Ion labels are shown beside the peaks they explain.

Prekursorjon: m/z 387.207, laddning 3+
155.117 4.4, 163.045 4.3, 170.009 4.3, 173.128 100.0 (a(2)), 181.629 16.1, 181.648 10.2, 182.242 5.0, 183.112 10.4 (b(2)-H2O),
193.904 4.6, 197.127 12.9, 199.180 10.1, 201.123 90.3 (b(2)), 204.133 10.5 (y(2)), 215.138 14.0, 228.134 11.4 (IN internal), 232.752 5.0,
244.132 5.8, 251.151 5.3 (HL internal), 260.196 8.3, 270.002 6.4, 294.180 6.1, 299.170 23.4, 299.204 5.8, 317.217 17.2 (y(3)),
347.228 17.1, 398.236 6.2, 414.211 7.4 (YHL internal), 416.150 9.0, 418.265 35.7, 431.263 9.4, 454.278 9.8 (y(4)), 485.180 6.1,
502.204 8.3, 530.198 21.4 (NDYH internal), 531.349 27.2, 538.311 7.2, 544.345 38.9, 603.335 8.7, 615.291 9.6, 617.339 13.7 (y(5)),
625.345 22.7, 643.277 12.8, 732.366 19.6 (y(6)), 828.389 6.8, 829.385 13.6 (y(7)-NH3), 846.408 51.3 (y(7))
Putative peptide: LSINDYHLGK, confident
Theoretical neutral mass: 1158.6033 Da
Bonds covered: 7 of 9
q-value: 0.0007
Taxon: Saccharomyces cerevisiae
Neutral mass: 1158.599 Da
Residues whose order the peaks leave open: L1-S2, G9-K10

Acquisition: Sample from Saccharomyces cerevisiae. Sample details: strain: BY4741; material: isolated vacuoles; genotype: vps35 deletion; time: stationary phase. The peptides come from proteins digested with trypsin. Instrument: Orbitrap Eclipse; fragmentation: HCD.